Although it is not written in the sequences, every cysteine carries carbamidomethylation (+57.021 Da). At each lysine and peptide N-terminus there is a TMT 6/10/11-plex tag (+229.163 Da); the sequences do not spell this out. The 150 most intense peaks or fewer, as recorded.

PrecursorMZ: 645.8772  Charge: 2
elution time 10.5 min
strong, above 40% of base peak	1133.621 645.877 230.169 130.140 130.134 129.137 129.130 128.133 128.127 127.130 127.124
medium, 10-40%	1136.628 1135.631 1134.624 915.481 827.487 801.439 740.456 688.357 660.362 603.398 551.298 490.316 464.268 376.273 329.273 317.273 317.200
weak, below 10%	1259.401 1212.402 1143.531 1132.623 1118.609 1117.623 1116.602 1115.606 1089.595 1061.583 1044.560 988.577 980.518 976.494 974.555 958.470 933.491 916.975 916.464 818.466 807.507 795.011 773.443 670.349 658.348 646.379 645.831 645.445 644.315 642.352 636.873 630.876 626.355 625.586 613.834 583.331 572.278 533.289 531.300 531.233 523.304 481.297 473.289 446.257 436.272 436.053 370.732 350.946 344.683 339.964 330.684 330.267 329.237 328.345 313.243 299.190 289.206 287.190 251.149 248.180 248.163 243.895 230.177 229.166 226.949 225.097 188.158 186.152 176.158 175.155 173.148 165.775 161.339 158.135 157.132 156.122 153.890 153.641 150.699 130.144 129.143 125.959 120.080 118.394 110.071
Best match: SFSHLNK, probability 0.75
Explained peaks: H immonium at 110.071, F immonium at 120.080, tag reporter at 127.124, tag reporter at 127.130, tag reporter at 128.127, tag reporter at 128.133, tag reporter at 129.130, tag reporter at 129.137, tag reporter at 129.143, tag reporter at 130.134, tag reporter at 130.140, tag reporter at 130.144, int(SH) at 225.097, whole tag at 230.169, int(HL) at 251.149, a1 at 289.206, b1 at 317.200, b4 2+ at 344.683, y4 2+ at 370.732, y1 at 376.273, a2 at 436.272, b2-H2O at 446.257, b2 at 464.268, y2-NH3 at 473.289, y2 at 490.316, a3 at 523.304, b3-H2O at 533.289, b3 at 551.298, y3 at 603.398, p-H2O 2+ at 636.873, p 2+ at 645.877, p 2+ iso1 at 646.379, a4 at 660.362, b4-H2O at 670.349, b4 at 688.357, y4 at 740.456, a5 at 773.443, b5 at 801.439, y5 at 827.487, b6 at 915.481, y6 at 974.555

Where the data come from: The digest was prepared with trypsin. Precursors were fragmented using HCD.